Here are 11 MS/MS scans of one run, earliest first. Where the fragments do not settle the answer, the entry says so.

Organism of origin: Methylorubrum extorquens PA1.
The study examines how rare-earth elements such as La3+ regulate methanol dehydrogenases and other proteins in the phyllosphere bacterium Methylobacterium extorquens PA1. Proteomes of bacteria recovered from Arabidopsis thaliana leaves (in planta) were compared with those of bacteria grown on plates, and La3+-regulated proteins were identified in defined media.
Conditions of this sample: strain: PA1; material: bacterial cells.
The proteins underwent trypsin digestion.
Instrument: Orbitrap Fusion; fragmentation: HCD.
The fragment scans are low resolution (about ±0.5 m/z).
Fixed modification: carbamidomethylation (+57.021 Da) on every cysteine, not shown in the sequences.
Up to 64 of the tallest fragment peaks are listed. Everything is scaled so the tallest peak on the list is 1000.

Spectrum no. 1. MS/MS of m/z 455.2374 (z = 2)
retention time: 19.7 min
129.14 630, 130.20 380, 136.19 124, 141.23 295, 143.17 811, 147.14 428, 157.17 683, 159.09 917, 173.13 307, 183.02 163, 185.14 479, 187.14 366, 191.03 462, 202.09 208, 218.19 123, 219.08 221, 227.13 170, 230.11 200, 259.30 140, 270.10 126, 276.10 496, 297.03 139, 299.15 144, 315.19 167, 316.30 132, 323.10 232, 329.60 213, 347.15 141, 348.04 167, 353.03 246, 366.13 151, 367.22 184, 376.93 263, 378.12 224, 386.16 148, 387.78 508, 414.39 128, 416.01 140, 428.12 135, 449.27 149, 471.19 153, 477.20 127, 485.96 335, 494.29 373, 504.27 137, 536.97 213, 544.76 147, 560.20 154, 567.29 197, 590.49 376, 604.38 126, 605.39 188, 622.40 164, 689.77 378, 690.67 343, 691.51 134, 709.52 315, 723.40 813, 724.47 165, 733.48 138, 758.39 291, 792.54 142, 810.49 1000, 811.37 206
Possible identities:
* VSTQFAEK: 99%
Matched peaks: 810.49 -> y7; 159.09 -> a2; 723.40 -> y6; 129.14 -> y1-H2O; 276.10 -> y2; 147.14 -> y1; 494.29 -> y4; 187.14 -> b2; 811.37 -> y7+i; 724.47 -> y6+i; 622.40 -> y5; 347.15 -> y3; 604.38 -> y5-H2O; 270.10 -> b3-H2O

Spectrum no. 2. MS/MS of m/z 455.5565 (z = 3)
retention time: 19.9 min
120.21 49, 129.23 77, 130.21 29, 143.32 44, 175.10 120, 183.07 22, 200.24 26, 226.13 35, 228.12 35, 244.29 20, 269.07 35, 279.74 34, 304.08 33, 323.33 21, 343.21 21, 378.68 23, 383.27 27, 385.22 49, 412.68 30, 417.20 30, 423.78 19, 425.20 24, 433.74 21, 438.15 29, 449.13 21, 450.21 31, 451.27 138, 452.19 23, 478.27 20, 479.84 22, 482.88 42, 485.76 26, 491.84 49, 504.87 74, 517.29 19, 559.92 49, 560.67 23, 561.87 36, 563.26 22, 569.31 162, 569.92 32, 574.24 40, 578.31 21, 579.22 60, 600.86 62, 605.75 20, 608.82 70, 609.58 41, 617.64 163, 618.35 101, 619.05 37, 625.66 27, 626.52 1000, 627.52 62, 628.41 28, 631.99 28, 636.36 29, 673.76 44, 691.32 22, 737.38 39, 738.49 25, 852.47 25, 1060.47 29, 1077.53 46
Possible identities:
* INERDTGQFER: 99%
Matched peaks: 626.52 -> y10²⁺; 617.64 -> y10-H2O²⁺ or y10-NH3²⁺; 569.31 -> y9²⁺; 451.27 -> y3; 175.10 -> y1; 504.87 -> y8²⁺; 579.22 -> y4; 120.21 -> immonium F; 737.38 -> y6; 228.12 -> b2; 304.08 -> y2; 636.36 -> y5; 852.47 -> y7; 738.49 -> y6+i; 452.19 -> y3+i

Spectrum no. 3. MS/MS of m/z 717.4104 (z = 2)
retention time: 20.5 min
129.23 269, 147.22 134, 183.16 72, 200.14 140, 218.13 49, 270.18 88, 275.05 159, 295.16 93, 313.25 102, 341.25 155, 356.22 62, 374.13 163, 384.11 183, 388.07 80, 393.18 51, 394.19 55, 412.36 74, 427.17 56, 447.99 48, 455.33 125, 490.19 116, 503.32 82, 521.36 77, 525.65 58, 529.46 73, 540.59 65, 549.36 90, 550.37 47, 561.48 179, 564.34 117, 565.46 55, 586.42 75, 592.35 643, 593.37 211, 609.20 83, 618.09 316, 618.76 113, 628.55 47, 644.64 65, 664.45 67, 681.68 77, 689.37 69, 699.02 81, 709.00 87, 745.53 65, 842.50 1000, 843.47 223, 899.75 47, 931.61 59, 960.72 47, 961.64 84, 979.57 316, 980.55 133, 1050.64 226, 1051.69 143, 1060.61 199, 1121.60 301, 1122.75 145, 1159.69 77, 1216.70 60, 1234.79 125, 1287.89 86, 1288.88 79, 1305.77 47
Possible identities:
* AKLAAHPIEEVGAK: 99%
Matched peaks: 842.50 -> y8; 592.35 -> b6; 618.09 -> y12²⁺; 979.57 -> y9; 1121.60 -> y11; 129.23 -> y1-H2O; 1050.64 -> y10; 843.47 -> y8+i; 593.37 -> b6+i; 1060.61 -> b10; 561.48 -> y11²⁺; 374.13 -> y4; 1122.75 -> y11+i; 1051.69 -> y10+i; 200.14 -> b2; 147.22 -> y1; 980.55 -> y9+i; 455.33 -> b5; 1234.79 -> y12; 564.34 -> a6; 490.19 -> y9²⁺; 313.25 -> b3; 295.16 -> b3-H2O; 961.64 -> y9-H2O; 503.32 -> y5; 1159.69 -> b11; 183.16 -> b2-NH3; 689.37 -> b7; 745.53 -> y7; 931.61 -> b9; 218.13 -> y2

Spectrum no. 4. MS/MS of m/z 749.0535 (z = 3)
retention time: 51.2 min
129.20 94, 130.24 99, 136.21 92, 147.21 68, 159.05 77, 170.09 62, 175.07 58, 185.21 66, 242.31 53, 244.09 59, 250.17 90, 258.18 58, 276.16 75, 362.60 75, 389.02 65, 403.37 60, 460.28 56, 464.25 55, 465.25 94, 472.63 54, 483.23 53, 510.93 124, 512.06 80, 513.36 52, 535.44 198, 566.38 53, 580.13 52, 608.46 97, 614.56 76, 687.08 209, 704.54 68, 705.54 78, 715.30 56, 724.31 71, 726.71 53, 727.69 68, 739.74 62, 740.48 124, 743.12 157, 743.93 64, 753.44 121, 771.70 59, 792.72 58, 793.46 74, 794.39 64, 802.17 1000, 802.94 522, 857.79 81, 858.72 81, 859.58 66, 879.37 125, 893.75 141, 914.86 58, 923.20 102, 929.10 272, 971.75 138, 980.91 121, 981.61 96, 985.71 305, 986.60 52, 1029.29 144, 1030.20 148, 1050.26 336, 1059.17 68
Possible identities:
* ADRVQTTEEAAERSGLAALEK: 90%
Matched peaks: 1050.26 -> b20²⁺; 985.71 -> b19²⁺; 929.10 -> b18²⁺; 687.08 -> y19³⁺; 743.12 -> precursor-H2O³⁺; 1030.20 -> y19²⁺; 893.75 -> b17²⁺ or y17-H2O²⁺; 608.46 -> y12²⁺; 129.20 -> y1-H2O; 857.79 -> b16²⁺; 159.05 -> a2; 276.16 -> y2; 147.21 -> y1; 258.18 -> y2-H2O; 460.28 -> y4; 513.36 -> y5-H2O

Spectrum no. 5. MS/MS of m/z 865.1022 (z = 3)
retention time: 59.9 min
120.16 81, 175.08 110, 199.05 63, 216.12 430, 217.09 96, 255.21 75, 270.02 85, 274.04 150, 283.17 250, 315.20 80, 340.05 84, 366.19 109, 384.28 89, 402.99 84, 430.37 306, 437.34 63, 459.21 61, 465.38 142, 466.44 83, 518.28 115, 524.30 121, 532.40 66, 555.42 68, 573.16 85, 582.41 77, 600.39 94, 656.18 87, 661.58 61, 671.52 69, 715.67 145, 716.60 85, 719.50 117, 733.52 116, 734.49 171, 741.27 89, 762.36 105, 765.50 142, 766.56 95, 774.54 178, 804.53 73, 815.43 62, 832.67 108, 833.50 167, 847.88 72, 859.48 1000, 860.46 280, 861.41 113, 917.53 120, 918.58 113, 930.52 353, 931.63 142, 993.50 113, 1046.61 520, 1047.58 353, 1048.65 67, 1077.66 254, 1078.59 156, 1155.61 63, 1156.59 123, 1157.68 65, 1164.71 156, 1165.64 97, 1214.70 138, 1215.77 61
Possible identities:
* TLIHPNQLEPANTSFAPTEEEVR: 99%
Matched peaks: 859.48 -> y7; 1046.61 -> b9; 930.52 -> y8; 1047.58 -> b9+i; 430.37 -> y7²⁺; 860.46 -> y7+i; 1077.66 -> y9; 774.54 -> y14²⁺; 1164.71 -> y10; 1078.59 -> y9+i; 715.67 -> b13²⁺; 465.38 -> b4; 931.63 -> y8+i; 765.50 -> y14-H2O²⁺; 1214.70 -> b11; 917.53 -> b8; 175.08 -> y1; 832.67 -> b15²⁺; 762.36 -> y6; 1165.64 -> y10+i; 402.99 -> b7²⁺; 120.16 -> immonium F; 804.53 -> b7; 532.40 -> y4; 437.34 -> a4; 459.21 -> b8²⁺; 1215.77 -> b11+i

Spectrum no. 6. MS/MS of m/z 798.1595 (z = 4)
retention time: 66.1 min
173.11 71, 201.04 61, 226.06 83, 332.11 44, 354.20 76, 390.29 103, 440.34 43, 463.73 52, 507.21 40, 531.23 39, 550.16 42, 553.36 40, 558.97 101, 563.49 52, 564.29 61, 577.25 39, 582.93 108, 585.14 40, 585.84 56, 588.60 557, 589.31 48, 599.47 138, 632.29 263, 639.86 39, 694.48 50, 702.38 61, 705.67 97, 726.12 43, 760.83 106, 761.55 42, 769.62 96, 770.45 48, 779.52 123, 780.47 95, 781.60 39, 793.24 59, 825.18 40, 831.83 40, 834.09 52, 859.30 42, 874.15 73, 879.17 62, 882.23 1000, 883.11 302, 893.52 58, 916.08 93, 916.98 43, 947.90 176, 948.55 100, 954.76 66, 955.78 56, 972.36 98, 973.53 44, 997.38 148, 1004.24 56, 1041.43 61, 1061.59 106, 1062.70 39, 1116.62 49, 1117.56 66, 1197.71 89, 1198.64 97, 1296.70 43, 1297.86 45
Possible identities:
* AEELLREIDGAVMPQQFSNPANPEIHRK: 99%
Matched peaks: 882.23 -> y15²⁺; 588.60 -> y15³⁺ or y10²⁺; 632.29 -> y16³⁺ or y11²⁺; 947.90 -> y16²⁺; 997.38 -> y17²⁺ or y26³⁺; 599.47 -> b11²⁺; 779.52 -> y6; 1061.59 -> y9; 390.29 -> y6²⁺; 948.55 -> y25-H2O³⁺ or y25-NH3³⁺; 705.67 -> y12²⁺ or b13-H2O²⁺; 769.62 -> y13²⁺; 1197.71 -> b11; 173.11 -> a2; 954.76 -> b8; 201.04 -> b2; 893.52 -> y7; 694.48 -> b6-H2O; 1296.70 -> b12; 440.34 -> y3; 761.55 -> y6-H2O; 553.36 -> y4; 1062.70 -> y9+i

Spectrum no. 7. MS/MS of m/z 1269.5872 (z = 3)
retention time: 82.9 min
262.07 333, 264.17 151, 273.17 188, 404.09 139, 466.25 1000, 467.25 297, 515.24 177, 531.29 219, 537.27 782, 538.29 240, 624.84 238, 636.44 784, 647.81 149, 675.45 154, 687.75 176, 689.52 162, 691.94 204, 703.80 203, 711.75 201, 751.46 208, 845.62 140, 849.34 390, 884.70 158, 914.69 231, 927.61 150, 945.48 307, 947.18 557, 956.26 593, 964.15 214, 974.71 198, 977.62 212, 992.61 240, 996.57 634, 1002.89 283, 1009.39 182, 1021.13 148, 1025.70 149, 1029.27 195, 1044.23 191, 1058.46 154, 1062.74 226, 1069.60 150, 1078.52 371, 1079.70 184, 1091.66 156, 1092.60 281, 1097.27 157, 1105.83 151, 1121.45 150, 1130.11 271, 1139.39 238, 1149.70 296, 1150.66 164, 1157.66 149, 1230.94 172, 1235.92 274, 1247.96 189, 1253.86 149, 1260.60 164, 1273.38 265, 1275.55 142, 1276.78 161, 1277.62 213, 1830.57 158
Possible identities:
* ATSDSSTSSGQNWLSVNSSPTNTGYQATQNVVAGFSR: 90%
Matched peaks: 466.25 -> y4; 636.44 -> y6; 537.27 -> y5; 956.26 -> y18²⁺; 947.18 -> y18-H2O²⁺; 849.34 -> y8; 1078.52 -> y10; 262.07 -> y2; 467.25 -> y4+i; 1149.70 -> y11 or y22²⁺; 538.29 -> y5+i; 531.29 -> b6-H2O; 1277.62 -> y12; 977.62 -> y9; 1079.70 -> y10+i; 1009.39 -> b11; 1260.60 -> y12-NH3

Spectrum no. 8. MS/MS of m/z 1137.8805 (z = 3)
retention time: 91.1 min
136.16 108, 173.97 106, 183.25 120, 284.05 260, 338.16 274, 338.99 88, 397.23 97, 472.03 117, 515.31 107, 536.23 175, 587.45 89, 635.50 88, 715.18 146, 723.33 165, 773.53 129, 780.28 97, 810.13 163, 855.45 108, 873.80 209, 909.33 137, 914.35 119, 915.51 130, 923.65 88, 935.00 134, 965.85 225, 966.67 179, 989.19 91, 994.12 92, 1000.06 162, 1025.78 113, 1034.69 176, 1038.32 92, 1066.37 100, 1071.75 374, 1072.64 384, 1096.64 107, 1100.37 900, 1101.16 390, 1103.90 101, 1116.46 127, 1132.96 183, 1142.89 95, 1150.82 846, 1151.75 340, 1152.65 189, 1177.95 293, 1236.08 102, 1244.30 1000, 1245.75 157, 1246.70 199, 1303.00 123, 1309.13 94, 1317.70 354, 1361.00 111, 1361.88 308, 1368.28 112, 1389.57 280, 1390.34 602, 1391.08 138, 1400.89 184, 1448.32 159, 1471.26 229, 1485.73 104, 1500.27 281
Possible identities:
* VTTLGYGSFWTGPDLAEAGEWGSDREAAQLAR: 90%
Matched peaks: 1100.37 -> y21²⁺; 1150.82 -> y22²⁺; 1071.75 -> y20²⁺; 1389.57 -> y26²⁺; 965.85 -> y18²⁺; 873.80 -> y16²⁺; 1000.06 -> y28³⁺; 909.33 -> y17²⁺; 773.53 -> y14²⁺; 1116.46 -> y10; 914.35 -> y8; 1361.00 -> y25²⁺; 136.16 -> immonium Y; 515.31 -> y9²⁺; 397.23 -> b4-H2O; 587.45 -> y11²⁺; 635.50 -> b6

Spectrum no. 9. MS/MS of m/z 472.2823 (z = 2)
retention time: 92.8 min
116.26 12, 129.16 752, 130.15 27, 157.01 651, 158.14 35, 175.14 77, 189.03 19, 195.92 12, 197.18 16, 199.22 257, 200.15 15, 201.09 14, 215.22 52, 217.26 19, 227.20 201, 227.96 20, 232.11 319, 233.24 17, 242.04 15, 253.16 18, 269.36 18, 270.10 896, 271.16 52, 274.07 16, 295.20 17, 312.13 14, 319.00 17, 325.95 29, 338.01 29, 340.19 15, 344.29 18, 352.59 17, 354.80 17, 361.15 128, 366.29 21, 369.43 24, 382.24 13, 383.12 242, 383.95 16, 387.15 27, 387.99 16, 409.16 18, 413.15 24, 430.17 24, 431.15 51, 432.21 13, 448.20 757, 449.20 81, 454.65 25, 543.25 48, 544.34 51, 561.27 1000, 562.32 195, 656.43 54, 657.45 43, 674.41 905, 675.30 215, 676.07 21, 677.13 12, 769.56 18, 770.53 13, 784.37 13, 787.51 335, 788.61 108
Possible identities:
* VGLVGVSGAGK: 50%
Matched peaks: 674.41 -> y8; 270.10 -> b3; 129.16 -> a2; 157.01 -> b2; 787.51 -> y9; 675.30 -> y8+i; 788.61 -> y9+i; 656.43 -> y8-H2O; 369.43 -> b4

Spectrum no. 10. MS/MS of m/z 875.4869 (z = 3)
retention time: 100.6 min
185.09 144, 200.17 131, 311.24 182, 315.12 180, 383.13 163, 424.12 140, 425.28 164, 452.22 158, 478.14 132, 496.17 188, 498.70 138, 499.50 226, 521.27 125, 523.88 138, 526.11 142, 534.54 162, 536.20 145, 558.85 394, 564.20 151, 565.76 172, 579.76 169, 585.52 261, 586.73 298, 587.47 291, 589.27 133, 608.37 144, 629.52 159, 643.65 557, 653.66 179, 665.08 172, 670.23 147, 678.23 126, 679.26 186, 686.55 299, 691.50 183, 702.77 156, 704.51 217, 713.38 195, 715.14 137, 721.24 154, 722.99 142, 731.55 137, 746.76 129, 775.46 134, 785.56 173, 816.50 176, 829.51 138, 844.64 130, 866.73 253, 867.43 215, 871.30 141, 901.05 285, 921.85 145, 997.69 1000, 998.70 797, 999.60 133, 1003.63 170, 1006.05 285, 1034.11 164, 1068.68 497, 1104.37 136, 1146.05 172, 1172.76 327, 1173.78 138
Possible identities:
* DAGAPLHIQVLGLASIAPDVTPELAR: 90%
Matched peaks: 997.69 -> y9; 998.70 -> y9+i; 643.65 -> b13²⁺; 1068.68 -> y10; 1172.76 -> b12; 686.55 -> y6; 585.52 -> y5; 499.50 -> y9²⁺; 679.26 -> b14²⁺; 315.12 -> b4; 785.56 -> y7; 1173.78 -> b12+i; 775.46 -> b8

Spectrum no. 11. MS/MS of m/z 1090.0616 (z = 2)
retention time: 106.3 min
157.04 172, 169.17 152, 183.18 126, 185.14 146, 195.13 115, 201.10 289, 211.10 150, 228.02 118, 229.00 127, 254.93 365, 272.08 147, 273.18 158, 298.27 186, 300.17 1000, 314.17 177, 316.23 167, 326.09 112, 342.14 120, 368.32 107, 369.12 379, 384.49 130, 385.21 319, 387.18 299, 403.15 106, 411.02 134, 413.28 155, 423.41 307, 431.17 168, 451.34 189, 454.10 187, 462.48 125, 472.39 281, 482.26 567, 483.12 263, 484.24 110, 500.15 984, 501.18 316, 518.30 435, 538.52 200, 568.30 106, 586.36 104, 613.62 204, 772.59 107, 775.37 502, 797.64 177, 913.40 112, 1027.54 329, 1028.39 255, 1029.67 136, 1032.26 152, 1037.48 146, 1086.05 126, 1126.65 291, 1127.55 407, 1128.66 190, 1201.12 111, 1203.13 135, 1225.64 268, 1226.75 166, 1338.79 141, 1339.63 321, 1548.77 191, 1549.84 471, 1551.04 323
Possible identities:
* ALDLSMPILVVDDYQTMVR: 99%
Matched peaks: 300.17 -> b3; 500.15 -> b5; 482.26 -> b5-H2O; 775.37 -> y13²⁺; 1027.54 -> y8; 385.21 -> a4; 501.18 -> b5+i; 387.18 -> y3-H2O; 1126.65 -> y9; 472.39 -> a5; 1225.64 -> y10; 1028.39 -> y8+i; 613.62 -> y10²⁺; 1548.77 -> y13; 797.64 -> y6; 157.04 -> a2 or y1-H2O; 1226.75 -> y10+i; 413.28 -> b4; 272.08 -> a3; 185.14 -> b2; 1338.79 -> y11